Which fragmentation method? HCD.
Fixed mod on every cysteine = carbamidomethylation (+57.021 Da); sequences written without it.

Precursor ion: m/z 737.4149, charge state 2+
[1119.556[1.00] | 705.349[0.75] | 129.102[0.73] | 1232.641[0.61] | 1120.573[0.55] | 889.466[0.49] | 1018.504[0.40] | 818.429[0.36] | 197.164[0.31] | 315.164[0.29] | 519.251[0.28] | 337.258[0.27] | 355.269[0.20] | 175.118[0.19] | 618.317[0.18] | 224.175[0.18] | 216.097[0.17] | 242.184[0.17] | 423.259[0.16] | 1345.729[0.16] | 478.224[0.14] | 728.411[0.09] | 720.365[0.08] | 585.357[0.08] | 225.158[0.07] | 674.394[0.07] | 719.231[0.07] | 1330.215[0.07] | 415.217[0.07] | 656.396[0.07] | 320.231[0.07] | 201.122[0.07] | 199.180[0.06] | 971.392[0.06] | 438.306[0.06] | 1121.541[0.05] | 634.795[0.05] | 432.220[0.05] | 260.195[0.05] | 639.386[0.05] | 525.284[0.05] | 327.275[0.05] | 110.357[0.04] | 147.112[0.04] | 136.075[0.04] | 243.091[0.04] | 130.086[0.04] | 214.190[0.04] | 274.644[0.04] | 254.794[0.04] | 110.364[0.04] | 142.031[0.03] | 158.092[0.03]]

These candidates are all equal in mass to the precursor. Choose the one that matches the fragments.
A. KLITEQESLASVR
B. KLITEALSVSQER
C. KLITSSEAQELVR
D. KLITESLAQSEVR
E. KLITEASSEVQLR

Option: B; peptide: KLITEALSVSQER.

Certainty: 0.99
Peak assignments: y1-17 (158.092) | y1 (175.118) | internal LS (201.122) | a2 (214.190) | internal SQ (216.097) | b2-18 (224.175) | b2-17 (225.158) | b2 (242.184) | internal VSQ (315.164) | a3 (327.275) | b3-18 (337.258) | b3 (355.269) | internal ITEA (415.217) | y3 (432.220) | b4-18 (438.306) | y4 (519.251) | b5 (585.357) | y5 (618.317) | b6 (656.396) | y6 (705.349) | prec-18^2 (728.411) | y7 (818.429) | y8 (889.466) | y9 (1018.504) | y10 (1119.556) | y11 (1232.641) | y12 (1345.729)